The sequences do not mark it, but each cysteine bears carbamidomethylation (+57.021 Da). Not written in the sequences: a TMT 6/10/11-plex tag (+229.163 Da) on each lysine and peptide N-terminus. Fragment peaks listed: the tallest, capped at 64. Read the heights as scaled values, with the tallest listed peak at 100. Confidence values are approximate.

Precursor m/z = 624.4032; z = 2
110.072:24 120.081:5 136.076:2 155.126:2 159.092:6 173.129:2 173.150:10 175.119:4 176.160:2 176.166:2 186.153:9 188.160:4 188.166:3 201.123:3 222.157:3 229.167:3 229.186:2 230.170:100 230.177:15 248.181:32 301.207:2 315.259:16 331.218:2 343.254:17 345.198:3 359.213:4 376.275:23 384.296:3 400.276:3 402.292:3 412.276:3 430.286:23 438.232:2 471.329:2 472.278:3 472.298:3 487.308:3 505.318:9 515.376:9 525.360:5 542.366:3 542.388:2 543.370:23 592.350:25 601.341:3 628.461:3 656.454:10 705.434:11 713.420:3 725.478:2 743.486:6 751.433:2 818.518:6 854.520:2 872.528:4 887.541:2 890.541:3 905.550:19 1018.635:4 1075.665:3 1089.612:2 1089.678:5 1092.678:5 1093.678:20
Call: ISLISEK (65%); or LSLLSEK (30%)
These differ only by I and L, which have the same mass.
Peak annotations (first sequence): {"y1": 376.275, "y2": 505.318, "y3": 592.350, "y4": 705.434, "y5": 818.518, "y6": 905.550, "b1": 343.254, "b2": 430.286, "b3": 543.370, "b4": 656.454, "b5": 743.486, "b6": 872.528, "y2-18": 487.308, "y6-18": 887.541, "b2-18": 412.276, "b3-18": 525.360, "b5-18": 725.478, "b6-18": 854.520, "a1": 315.259, "a2": 402.292, "a3": 515.376, "a4": 628.461, "SL-28 internal": 173.129, "SL internal": 201.123, "intact tag": 230.170}

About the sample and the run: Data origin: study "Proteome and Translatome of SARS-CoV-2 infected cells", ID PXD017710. Sample from Homo sapiens. Sample details: run type: fraction series; material: cells; fraction: 6. Enzyme: trypsin. Fragmentation was carried out by HCD, with Q Exactive HF as the instrument.